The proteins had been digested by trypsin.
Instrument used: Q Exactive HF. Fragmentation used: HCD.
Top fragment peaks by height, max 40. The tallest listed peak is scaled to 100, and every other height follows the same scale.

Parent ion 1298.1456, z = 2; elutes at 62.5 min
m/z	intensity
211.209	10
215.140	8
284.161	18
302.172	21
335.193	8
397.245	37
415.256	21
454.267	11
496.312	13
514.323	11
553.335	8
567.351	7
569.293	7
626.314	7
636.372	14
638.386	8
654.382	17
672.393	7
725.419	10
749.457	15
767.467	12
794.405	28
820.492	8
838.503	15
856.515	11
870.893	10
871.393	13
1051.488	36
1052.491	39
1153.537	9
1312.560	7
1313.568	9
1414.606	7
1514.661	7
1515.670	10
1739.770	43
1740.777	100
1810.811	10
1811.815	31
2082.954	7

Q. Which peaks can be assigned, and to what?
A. {"335.193": "y(3) +STK", "569.293": "y(5) +SF", "626.314": "y(6) +G", "794.405": "y(8) +PA", "1051.488": "y(10) +PC(cam)", "1312.560": "y(12) +C(cam)T", "1514.661": "y(14) +TT", "1739.770": "y(16) +PQ", "1810.811": "y(17) +A", "302.172": "b(3) +SIT", "415.256": "b(4) +L", "514.323": "b(5) +V", "672.393": "b(7) +GT", "856.515": "b(9) +LA", "284.161": "b(3)-H2O", "397.245": "b(4)-H2O", "496.312": "b(5)-H2O", "553.335": "b(6)-H2O", "654.382": "b(7)-H2O", "767.467": "b(8)-H2O", "838.503": "b(9)-H2O", "215.140": "internal IT", "1052.491": "y(10) iso1", "1313.568": "y(12) iso1", "1515.670": "y(14) iso1"}

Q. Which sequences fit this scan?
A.
1. SITLVGTLAPQTTC(cam)TPC(cam)PAGSFSTK [very high, 99%]

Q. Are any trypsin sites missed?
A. Missed sites: 0.

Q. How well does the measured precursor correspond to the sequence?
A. Against the calculated m/z of 1298.1433, the error is +1.8 ppm.

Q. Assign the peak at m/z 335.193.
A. The peak at m/z 335.193 belongs to y(3), i.e. the last 3 residues (STK), charge 1+.